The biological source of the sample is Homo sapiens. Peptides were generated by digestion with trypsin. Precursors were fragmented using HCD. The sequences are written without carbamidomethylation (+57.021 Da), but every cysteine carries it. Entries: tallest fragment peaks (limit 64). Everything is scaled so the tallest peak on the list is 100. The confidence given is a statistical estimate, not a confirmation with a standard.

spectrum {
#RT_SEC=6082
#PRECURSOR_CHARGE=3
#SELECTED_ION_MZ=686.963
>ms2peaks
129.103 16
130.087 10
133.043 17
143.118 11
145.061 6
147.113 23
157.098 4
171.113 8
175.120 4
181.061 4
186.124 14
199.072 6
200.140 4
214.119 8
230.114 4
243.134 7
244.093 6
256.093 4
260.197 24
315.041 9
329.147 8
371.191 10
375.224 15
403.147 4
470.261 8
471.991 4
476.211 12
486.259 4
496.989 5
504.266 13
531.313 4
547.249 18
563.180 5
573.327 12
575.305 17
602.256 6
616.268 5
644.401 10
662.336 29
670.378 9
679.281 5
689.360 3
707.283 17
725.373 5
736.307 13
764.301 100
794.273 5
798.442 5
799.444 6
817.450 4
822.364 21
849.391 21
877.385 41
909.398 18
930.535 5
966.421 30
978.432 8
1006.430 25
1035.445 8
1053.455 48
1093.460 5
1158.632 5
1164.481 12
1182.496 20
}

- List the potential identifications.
  1) RMGMACGLESGSCSAEDLK, confident

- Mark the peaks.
  y(1)-H2O = 129.103; y(1)-NH3 = 130.087; immonium C(cam) = 133.043; int(GL-CO) = 143.118; int(SG) = 145.061; y(1) = 147.113; int(GL) = 171.113; int(LE) = 243.134; y(2) = 260.197; y(3) = 375.224; int(SAED) = 403.147; b(4) = 476.211; y(4)-H2O = 486.259; y(4) = 504.266; b(5) = 547.249; y(5) = 575.305; y(6) = 662.336; a(6) = 679.281; b(6) = 707.283; a(7) = 736.307; b(7) = 764.301; y(7) = 822.364; a(8) = 849.391; b(8) = 877.385; y(8) = 909.398; y(9) = 966.421; a(9) = 978.432; b(9) = 1006.430; y(10)-H2O = 1035.445; y(10) = 1053.455; b(10) = 1093.460; y(11)-H2O = 1164.481; y(11) = 1182.496